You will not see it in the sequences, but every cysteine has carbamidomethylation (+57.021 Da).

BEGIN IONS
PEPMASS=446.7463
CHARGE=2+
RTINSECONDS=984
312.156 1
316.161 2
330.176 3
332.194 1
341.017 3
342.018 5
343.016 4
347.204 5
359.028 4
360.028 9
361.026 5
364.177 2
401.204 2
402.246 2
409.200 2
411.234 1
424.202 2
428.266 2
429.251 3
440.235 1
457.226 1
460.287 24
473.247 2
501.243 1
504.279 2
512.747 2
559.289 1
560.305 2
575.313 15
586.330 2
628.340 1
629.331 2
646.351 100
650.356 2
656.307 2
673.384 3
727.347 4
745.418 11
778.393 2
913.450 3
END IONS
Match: FVADITAR [secure]
Precursor error: -3.8 ppm
Bond coverage: 5 of 7
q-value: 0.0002
Protein: Small ribosomal subunit protein uS2 (rpsB, Q1D1H9)
Position in protein: 59-66
Measured neutral mass: 891.478 Da
Stretches of unproven order: T6-R8
Peak annotations:
| m/z | ion |
|---|---|
| 347.204 | y(3) |
| 460.287 | y(4) |
| 575.313 | y(5) |
| 646.351 | y(6) |
| 745.418 | y(7) |
| 330.176 | y(3)-NH3 |
| 628.340 | y(6)-H2O |
| 629.331 | b(6)-H2O |
| 401.204 | internal-ADIT |
Probably mixed in: ALLESVASEHGAR (3+), giving y(4) 440.235, y(6) 656.307, y(7) 727.347, y(9) 913.450

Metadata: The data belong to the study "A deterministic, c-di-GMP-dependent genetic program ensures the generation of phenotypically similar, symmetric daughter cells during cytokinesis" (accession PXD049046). The sample comes from Myxococcus xanthus. Sample details: material: cells; treatment: biotin 100 µM and cephalexin 35 µg/ml; time: 4 h; medium: 1% CTT liquid medium; extract: streptavidin enrichment of biotinylated proteins, on-bead tryptic digest. Proteolysis: trypsin. The mass spectrometer used was Orbitrap Exploris 480, with HCD as the fragmentation method.